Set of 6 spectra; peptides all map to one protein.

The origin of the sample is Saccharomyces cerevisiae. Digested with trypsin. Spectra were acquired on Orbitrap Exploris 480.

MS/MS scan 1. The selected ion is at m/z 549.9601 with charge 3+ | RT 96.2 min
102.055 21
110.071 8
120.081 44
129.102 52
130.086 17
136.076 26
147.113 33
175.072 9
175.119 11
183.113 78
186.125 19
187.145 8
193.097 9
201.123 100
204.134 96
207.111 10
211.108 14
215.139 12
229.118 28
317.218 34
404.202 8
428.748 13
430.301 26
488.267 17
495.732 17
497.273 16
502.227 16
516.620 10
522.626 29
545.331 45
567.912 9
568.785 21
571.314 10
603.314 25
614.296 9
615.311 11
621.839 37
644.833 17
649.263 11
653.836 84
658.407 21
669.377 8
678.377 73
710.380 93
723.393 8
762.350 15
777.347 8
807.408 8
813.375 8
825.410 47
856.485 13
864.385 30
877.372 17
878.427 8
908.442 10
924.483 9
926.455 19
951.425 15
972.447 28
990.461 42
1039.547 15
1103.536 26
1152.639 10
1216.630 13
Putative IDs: {"EVLTREDM[Oxidation]IDLLGK": "confident, 99%"}
Peak annotations: 147.113 = y1 +K; 204.134 = y2 +G; 317.218 = y3 +L; 430.301 = y4 +L; 545.331 = y5 +D; 658.407 = y6 +I; 603.314 = y10^2; 653.836 = y11^2 +T; 710.380 = y12^2 +L; 229.118 = b2 +EV; 990.461 = b8; 495.732 = b8^2; 1103.536 = b9 +I; 129.102 = y1-18; 130.086 = y1-17; 186.125 = y2-18; 571.314 = y10-64^2; 621.839 = y11-64^2; 644.833 = y11-18^2; 678.377 = y12-64^2; 211.108 = b2-18; 825.410 = b7-18; 926.455 = b8-64; 972.447 = b8-18; 1039.547 = b9-64; 102.055 = a1; 201.123 = a2; 187.145 = int(LT-28); 215.139 = int(LT); 502.227 = int(TRED)

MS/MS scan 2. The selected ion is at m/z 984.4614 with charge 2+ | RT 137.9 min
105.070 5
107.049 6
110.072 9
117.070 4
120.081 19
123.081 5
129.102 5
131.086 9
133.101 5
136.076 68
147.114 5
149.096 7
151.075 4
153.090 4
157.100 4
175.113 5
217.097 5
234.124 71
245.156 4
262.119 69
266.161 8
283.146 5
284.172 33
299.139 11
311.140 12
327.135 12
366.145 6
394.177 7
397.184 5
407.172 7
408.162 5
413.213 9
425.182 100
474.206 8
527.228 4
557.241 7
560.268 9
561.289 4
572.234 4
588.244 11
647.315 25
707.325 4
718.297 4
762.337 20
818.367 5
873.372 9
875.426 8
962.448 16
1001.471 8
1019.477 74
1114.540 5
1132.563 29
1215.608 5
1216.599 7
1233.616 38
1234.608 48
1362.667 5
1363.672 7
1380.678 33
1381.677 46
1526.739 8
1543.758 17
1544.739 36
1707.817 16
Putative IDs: {"NFYYFTIGSIDSFEHK": "confident, 99%"}
Peak annotations: 147.114 = y1 +K; 284.172 = y2 +H; 413.213 = y3 +E; 647.315 = y5 +SF; 762.337 = y6 +D; 875.426 = y7 +I; 962.448 = y8 +S; 1019.477 = y9 +G; 1132.563 = y10 +I; 1233.616 = y11 +T; 1380.678 = y12 +F; 1543.758 = y13 +Y; 262.119 = b2 +NF; 425.182 = b3 +Y; 588.244 = b4 +Y; 129.102 = y1-18; 266.161 = y2-18; 1001.471 = y9-18; 1215.608 = y11-18; 1362.667 = y12-18; 407.172 = b3-18; 234.124 = a2; 397.184 = a3; 283.146 = int(FY-28); 299.139 = int(YY-28); 311.140 = int(FY); 327.135 = int(YY); 474.206 = int(FYY); 110.072 = imm H; 120.081 = imm F; 136.076 = imm Y; 1363.672 = y12-18 M+1; 1381.677 = y12 M+1

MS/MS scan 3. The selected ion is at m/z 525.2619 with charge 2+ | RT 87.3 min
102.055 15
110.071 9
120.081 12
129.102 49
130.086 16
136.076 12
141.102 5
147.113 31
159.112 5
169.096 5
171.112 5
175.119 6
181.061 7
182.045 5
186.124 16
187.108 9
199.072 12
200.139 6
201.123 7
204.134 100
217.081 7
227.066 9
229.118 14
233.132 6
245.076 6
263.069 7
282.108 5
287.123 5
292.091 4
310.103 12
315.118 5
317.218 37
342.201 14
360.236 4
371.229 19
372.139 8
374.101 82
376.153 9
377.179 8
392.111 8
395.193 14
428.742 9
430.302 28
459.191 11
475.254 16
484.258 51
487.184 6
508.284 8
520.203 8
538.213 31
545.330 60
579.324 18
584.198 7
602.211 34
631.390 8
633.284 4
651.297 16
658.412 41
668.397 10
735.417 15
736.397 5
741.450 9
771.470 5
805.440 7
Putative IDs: {"EDM[Oxidation]IDLLGK": "confident, 99%"}
Peak annotations: 147.113 = y1 +K; 204.134 = y2 +G; 317.218 = y3 +L; 430.302 = y4 +L; 545.330 = y5 +D; 658.412 = y6 +I; 805.440 = y7 +M[Oxidation]; 245.076 = b2 +ED; 392.111 = b3 +M[Oxidation]; 129.102 = y1-18; 130.086 = y1-17; 186.124 = y2-18; 187.108 = y2-17; 741.450 = y7-64; 227.066 = b2-18; 374.101 = b3-18; 487.184 = b4-18; 602.211 = b5-18; 102.055 = a1; 217.081 = a2; 171.112 = int(LG); 201.123 = int(ID-28); 229.118 = int(ID); 263.069 = int(DM[Oxidation]); 342.201 = int(IDL); 376.153 = int(DM[Oxidation]I)

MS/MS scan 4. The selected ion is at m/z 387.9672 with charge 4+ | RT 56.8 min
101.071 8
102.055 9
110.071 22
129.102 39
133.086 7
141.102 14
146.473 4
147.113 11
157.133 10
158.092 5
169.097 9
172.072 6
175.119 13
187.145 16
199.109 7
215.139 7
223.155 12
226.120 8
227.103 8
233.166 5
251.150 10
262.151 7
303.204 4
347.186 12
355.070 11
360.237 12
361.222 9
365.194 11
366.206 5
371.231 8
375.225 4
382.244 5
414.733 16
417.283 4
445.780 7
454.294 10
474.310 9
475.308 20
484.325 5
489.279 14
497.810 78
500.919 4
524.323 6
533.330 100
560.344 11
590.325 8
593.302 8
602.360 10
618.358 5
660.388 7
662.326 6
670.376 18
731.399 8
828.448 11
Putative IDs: {"HINIDKPELEGRK": "confident, 99%"}
Peak annotations: 147.113 = y1 +K; 360.237 = y3 +GR; 489.279 = y4 +E; 602.360 = y5 +L; 731.399 = y6 +E; 366.206 = y6^2; 414.733 = y7^2 +P; 251.150 = b2 +HI; 365.194 = b3 +N; 593.302 = b5 +ID; 129.102 = y1-18; 347.186 = b3-18; 223.155 = a2; 102.055 = imm E; 110.071 = imm H

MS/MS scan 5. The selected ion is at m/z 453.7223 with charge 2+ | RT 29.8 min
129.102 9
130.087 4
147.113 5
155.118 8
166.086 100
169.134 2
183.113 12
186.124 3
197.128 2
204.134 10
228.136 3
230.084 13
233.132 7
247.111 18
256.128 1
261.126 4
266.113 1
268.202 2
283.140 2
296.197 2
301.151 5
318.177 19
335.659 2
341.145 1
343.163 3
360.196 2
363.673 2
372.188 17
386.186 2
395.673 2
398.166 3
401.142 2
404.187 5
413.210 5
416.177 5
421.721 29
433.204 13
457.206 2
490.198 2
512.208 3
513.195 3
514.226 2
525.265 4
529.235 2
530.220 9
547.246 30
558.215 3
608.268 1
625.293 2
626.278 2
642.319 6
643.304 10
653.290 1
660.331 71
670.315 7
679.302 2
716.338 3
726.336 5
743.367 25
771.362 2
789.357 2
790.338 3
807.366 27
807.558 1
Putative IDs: {"VM[Oxidation]LNDNGK": "confident, 99%"}
Peak annotations: 147.113 = y1 +K; 204.134 = y2 +G; 318.177 = y3 +N; 433.204 = y4 +D; 547.246 = y5 +N; 660.331 = y6 +L; 807.366 = y7 +M[Oxidation]; 404.187 = y7^2; 247.111 = b2 +VM[Oxidation]; 360.196 = b3 +L; 129.102 = y1-18; 130.087 = y1-17; 186.124 = y2-18; 301.151 = y3-17; 416.177 = y4-17; 529.235 = y5-18; 530.220 = y5-17; 642.319 = y6-18; 643.304 = y6-17; 743.367 = y7-64; 789.357 = y7-18; 790.338 = y7-17; 372.188 = y7-64^2; 395.673 = y7-17^2; 183.113 = b2-64; 296.197 = b3-64; 525.265 = b5-64; 421.721 = p-64^2; 228.136 = int(LN); 233.132 = int(M[Oxidation]L-28); 261.126 = int(M[Oxidation]L); 343.163 = int(LND); 401.142 = int(NDNG); 457.206 = int(LNDN); 490.198 = int(M[Oxidation]LND)

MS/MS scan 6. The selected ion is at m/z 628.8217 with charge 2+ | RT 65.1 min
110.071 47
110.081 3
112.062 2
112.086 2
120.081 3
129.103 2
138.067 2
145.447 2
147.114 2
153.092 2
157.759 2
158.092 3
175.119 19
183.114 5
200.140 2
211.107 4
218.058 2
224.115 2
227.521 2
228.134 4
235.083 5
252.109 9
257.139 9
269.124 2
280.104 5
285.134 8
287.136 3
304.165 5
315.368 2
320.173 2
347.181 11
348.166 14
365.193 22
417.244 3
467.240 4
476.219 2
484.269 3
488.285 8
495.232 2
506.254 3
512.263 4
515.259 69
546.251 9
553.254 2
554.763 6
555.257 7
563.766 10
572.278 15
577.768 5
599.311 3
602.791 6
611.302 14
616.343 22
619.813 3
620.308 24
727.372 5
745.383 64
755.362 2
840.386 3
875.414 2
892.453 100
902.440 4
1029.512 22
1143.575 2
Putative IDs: {"LNHFEQAIER": "confident, 99%"}
Peak annotations: 175.119 = y1 +R; 304.165 = y2 +E; 417.244 = y3 +I; 488.285 = y4 +A; 616.343 = y5 +Q; 745.383 = y6 +E; 892.453 = y7 +F; 1029.512 = y8 +H; 515.259 = y8^2; 1143.575 = y9 +N; 572.278 = y9^2; 228.134 = b2 +LN; 365.193 = b3 +H; 512.263 = b4 +F; 840.386 = b7 +EQA; 158.092 = y1-17; 287.136 = y2-17; 599.311 = y5-17; 727.372 = y6-18; 875.414 = y7-17; 506.254 = y8-18^2; 563.766 = y9-17^2; 211.107 = b2-17; 347.181 = b3-18; 348.166 = b3-17; 495.232 = b4-17; 200.140 = a2; 484.269 = a4; 619.813 = p-18^2; 620.308 = p-17^2; 224.115 = int(NH-28); 252.109 = int(NH); 257.139 = int(HF-28); 285.134 = int(HF); 110.071 = imm H; 112.086 = imm R-17; 120.081 = imm F

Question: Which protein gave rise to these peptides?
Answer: Mitochondrial inner membrane m-AAA protease component YTA12 (YTA12, P40341).

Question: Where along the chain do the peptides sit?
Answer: VMLNDNGK (234-241), NFYYFTIGSIDSFEHK (250-265), HINIDKPELEGRK (513-525), LNHFEQAIER (581-590), EVLTREDMIDLLGK (772-785), EDMIDLLGK (777-785).

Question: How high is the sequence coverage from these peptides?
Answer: The peptides include 61 of the 825 residues of the protein (7%).